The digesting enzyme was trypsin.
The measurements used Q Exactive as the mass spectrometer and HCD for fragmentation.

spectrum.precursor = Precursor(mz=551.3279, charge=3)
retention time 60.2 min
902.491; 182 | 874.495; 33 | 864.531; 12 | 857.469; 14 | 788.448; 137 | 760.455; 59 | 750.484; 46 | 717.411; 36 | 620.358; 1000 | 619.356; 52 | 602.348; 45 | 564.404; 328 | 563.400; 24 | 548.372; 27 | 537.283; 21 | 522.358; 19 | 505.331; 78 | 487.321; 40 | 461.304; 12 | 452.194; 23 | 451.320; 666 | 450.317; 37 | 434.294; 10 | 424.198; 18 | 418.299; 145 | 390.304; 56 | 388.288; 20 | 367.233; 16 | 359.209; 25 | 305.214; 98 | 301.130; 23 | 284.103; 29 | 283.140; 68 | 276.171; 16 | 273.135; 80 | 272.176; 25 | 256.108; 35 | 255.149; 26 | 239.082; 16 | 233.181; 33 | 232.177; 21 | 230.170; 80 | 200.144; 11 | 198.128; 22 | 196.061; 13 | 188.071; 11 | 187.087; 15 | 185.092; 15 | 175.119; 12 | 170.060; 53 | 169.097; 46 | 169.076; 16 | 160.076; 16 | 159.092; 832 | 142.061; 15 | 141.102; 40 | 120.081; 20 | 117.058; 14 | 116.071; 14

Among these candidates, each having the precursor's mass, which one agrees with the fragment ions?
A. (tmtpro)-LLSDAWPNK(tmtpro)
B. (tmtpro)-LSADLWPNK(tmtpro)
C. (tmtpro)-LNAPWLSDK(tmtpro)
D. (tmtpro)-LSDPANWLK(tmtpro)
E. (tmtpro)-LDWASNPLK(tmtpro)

Candidate D.

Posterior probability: 99%
Fragment ions:
internal-PA-CO 141.102
immonium W 159.092
internal-PA 169.097
internal-NW-CO 273.135
internal-PAN 283.140
internal-NW 301.130
whole tag 305.214
y3-NH3++ 367.233
a1 390.304
b1 418.299
y1-NH3 434.294
y1 451.320
b2-H2O 487.321
b2 505.331
y2 564.404
b3-H2O 602.348
b3 620.358
b4 717.411
y3 750.484
a5 760.455
b5 788.448
y4 864.531
a6 874.495
b6 902.491